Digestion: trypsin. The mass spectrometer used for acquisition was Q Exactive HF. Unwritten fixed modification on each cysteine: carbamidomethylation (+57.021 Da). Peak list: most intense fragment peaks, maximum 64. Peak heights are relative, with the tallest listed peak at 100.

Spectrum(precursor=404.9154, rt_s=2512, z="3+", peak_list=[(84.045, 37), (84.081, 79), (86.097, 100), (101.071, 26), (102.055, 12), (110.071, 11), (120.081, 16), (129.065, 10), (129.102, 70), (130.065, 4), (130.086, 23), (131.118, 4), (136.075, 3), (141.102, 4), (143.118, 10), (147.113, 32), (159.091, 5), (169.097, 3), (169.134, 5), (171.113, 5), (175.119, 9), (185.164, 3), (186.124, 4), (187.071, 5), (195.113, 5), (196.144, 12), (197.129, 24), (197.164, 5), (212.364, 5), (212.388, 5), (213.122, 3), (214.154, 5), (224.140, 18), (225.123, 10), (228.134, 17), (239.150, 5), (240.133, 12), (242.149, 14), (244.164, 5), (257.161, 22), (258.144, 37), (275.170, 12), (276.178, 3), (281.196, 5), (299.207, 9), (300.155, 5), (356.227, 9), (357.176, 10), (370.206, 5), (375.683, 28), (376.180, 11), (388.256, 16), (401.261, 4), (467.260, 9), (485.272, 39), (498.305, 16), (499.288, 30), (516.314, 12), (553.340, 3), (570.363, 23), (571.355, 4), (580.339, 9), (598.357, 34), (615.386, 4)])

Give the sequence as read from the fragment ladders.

Precursor m/z 404.9154 at 3+ works out to 1211.724 Da neutral mass.

y ions, from the C-terminus, starting at water plus a proton (19.018):
y1 147.113: +128.095 = K
y2 275.170: +128.057 = Q
y3 388.256: +113.086 = L/I
y4 516.314: +128.058 = Q
y5 615.386: +99.072 = V
Subtracting the last y ion from MH+: 597.35 = a gap, not read here

From the N-terminus, the b series, with one proton (1.007) as its origin:
b2 186.124: +185.117 = a gap that may be G + K (this step gives no order)
b3 299.207: +113.083 = L/I
b4 356.227: +57.020 = G
b5 485.272: +129.045 = E
b6 598.357: +113.085 = L/I

What the steps support is [185.117 Da]LGELVQLQK; they leave the rest open. Each L may be isoleucine.

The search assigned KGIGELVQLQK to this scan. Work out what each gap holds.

Gap 185.117 -> KG (185.116)
Whole peptide: calculated 1211.724 Da, measured 1211.724.

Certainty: 99%
Fragment annotation: 84.045 = immonium E-18 | 84.081 = immonium K-17 | 86.097 = immonium L/I | 101.071 = immonium Q | 102.055 = immonium E | 129.102 = y1-18 | 130.086 = y1-17 | 141.102 = b3-18^2 | 147.113 = y1 | 169.097 = b2-17 | 186.124 = b2 | 228.134 = int(GIG) | 257.161 = y2-18 | 258.144 = y2-17 | 275.170 = y2 | 281.196 = b3-18 | 299.207 = b3 | 300.155 = int(IGE) | 356.227 = b4 | 357.176 = int(GIGE) | 370.206 = int(QLQ) | 388.256 = y3 | 467.260 = b5-18 | 485.272 = b5 | 498.305 = y4-18 | 499.288 = y4-17 | 516.314 = y4 | 570.363 = a6 | 580.339 = b6-18 | 598.357 = b6 | 615.386 = y5